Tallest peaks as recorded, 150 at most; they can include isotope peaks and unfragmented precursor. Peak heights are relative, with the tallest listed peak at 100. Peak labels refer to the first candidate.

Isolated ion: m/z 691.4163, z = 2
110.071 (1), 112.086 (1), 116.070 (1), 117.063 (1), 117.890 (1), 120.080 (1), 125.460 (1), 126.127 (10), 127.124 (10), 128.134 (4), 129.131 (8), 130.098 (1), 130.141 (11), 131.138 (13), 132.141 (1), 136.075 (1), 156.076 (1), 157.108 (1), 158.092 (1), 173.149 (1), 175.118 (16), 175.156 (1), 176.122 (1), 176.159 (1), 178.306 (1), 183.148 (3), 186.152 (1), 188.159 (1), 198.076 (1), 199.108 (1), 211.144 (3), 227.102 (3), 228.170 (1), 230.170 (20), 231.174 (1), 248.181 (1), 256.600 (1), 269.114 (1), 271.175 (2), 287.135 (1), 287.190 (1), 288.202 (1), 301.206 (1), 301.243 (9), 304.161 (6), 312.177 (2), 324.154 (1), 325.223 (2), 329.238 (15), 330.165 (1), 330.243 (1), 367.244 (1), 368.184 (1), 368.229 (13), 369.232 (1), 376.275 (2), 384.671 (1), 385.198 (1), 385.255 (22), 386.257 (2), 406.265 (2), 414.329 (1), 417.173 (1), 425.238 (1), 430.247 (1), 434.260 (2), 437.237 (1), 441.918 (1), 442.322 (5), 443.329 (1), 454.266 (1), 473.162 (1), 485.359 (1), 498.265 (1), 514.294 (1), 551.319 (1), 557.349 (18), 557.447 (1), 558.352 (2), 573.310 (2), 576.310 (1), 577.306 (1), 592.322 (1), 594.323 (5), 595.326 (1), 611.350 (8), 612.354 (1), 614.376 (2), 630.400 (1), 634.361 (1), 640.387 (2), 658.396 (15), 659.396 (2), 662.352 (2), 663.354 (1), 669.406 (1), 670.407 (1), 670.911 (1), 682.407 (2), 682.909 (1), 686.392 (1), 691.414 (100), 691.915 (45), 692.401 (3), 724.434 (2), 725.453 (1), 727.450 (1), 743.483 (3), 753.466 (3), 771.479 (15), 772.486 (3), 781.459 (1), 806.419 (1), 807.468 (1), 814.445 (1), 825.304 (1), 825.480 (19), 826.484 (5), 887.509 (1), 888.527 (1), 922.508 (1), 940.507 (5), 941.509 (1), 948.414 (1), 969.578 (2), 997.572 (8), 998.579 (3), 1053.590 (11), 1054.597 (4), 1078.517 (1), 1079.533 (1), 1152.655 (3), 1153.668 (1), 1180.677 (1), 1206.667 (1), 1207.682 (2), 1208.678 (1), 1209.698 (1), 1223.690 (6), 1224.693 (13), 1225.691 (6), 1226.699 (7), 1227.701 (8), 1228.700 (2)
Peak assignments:
  112.086 imm. R-NH3
  126.127 tag reporter
  127.124 tag reporter
  128.134 tag reporter
  129.131 tag reporter
  130.141 tag reporter
  131.138 tag reporter
  132.141 tag reporter M+1
  157.108 y1-H2O
  158.092 y1-NH3
  175.118 y1
  176.122 y1 M+1
  183.148 int IP-CO
  199.108 int PE-CO
  211.144 int IP
  227.102 int PE
  230.170 whole tag
  231.174 whole tag M+1
  271.175 y2-NH3
  288.202 y2
  301.243 a1
  324.154 int PEP
  329.238 b1
  330.165 int IDT
  330.243 b1 M+1
  367.244 y3-H2O
  368.229 y3-NH3
  369.232 y3-NH3 M+1
  385.255 y3
  386.257 y3 M+1
  414.329 a2
  437.237 int IPEP
  442.322 b2
  443.329 b2 M+1
  514.294 y4
  557.349 b3
  558.352 b3 M+1
  594.323 y5-NH3
  595.326 y5-NH3 M+1
  611.350 y5
  612.354 y5 M+1
  630.400 a4
  640.387 b4-H2O
  658.396 b4
  659.396 b4 M+1
  682.407 prec-H2O++
  682.909 prec-H2O++ M+1
  691.414 prec++
  691.915 prec++ M+1
  724.434 y6
  743.483 a5
  753.466 b5-H2O
  771.479 b5
  772.486 b5 M+1
  807.468 y7-H2O
  825.480 y7
  826.484 y7 M+1
  940.507 y8
  941.509 y8 M+1
  969.578 a7
  997.572 b7
  998.579 b7 M+1
  1053.590 y9
  1054.597 y9 M+1
Suggested sequence: [TMT6plex]-VIDTIPEPLR (confidence 99%)
Modified residues: a TMT 6/10/11-plex tag on the N-terminus
Calculated monoisotopic mass: 1380.8180 Da
Intensity explained: 80%
Species: Mus musculus
Precursor neutral mass: 1380.818 Da
Cleavage: one end was not made by the enzyme
Residues whose order the peaks leave open: none

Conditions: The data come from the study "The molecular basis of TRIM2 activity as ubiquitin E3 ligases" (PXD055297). The study covers Homo sapiens and Mus musculus. Sample details: method: TMT isobaric labelling, high pH reversed-phase fractionation, nanoLC-MS/MS DDA; fraction: fraction 11. Proteolytic enzyme: trypsin. Which fragmentation method? HCD.